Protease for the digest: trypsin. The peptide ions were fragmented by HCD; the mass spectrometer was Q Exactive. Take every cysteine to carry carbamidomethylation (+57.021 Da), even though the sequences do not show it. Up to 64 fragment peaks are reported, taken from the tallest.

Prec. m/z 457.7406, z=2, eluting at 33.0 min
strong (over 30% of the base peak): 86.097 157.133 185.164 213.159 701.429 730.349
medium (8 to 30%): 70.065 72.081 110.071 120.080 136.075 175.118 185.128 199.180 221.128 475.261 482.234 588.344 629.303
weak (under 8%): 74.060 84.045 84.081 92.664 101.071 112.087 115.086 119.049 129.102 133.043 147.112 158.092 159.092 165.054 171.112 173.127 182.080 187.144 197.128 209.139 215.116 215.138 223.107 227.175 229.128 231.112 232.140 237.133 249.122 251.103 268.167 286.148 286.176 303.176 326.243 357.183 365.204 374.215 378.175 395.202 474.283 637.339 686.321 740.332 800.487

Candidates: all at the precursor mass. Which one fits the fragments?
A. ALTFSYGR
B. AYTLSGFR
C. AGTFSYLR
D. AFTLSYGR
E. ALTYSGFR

Result: A, ALTFSYGR.

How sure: 0.99
Fragment ions: 86.097 = imm(L/I), 157.133 = a2, 730.349 = y6, 482.234 = y4, 136.075 = imm(Y), 175.118 = y1, 629.303 = y5, 185.128 = b2, 221.128 = internal TF-CO, 120.080 = imm(F), 158.092 = y1-NH3, 395.202 = y3, 215.116 = y2-NH3, 249.122 = internal TF, 215.138 = internal LT, 74.060 = imm(T), 223.107 = internal SY-CO, 268.167 = b3-H2O, 232.140 = y2, 112.087 = imm(R-NH3), 197.128 = internal LT-H2O, 378.175 = y3-NH3, 231.112 = internal TF-H2O, 251.103 = internal SY, 187.144 = internal LT-CO, 286.176 = b3